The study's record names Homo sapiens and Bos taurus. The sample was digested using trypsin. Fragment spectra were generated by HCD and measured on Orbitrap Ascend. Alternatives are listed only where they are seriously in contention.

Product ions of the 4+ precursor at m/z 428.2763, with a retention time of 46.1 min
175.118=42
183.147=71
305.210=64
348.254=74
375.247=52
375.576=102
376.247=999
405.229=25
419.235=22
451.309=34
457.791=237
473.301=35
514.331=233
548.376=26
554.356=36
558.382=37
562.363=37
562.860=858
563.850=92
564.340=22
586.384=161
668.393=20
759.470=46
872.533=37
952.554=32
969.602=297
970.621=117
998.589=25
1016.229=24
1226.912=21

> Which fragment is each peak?
- b1+, 376.25
- y7++, 562.86
- y5++, 457.79
- y6++, 514.33
- b3+, 586.38
- y7+++, 375.58
- a1+, 348.25
- intact tag, 305.21
- y1+, 175.12
- b2+, 473.30

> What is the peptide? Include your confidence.
[+304.2071]-APLPLGHIK[+304.2071]R, 0.99

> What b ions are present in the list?
b1, b2 and b3.

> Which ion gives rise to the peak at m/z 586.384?
m/z 586.384 is identified as b3+, representing the first 3 residues (APL), charge 1+.

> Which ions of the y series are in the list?
y1, y5, y6 and y7.